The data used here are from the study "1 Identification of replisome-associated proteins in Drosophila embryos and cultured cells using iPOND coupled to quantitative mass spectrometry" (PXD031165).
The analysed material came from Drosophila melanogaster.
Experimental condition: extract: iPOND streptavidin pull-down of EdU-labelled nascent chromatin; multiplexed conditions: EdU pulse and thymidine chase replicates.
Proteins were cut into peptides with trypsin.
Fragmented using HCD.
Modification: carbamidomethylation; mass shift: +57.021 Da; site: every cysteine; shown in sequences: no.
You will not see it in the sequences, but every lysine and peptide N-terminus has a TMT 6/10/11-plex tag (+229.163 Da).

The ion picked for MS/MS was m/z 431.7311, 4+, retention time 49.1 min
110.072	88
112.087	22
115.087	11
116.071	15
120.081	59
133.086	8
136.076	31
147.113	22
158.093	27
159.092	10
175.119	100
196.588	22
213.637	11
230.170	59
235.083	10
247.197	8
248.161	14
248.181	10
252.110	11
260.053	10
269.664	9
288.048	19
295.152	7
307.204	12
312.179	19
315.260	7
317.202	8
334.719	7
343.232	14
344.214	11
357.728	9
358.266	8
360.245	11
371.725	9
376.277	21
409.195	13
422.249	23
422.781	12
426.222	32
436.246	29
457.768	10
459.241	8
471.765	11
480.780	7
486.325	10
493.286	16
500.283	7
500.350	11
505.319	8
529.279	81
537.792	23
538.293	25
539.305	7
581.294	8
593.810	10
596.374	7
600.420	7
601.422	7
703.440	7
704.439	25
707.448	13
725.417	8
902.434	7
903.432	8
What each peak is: {"y1": 175.119, "immonium H": 110.072, "b7++": 529.279, "tag ion": 230.170, "y3": 426.222, "b5++": 436.246, "y1-NH3": 158.093, "immonium R-NH3": 112.087, "y2": 312.179, "y3-NH3": 409.195, "b3++": 307.204, "b1": 344.214, "b6++": 471.765, "b4++": 371.725, "b4-NH3": 725.417, "b3-NH3": 596.374, "y4": 539.305, "y2-NH3": 295.152}
What it could be:
* NLREEADQLNHR - 99%
Chemical formula: C68[13C]4H119N24[15N]O24
Mass error: -0.7 ppm
Cleavages seen: 10 of 11
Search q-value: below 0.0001
Organism: Drosophila melanogaster
Observed mass: 1722.895 Da
Order taken from the database: L2-R3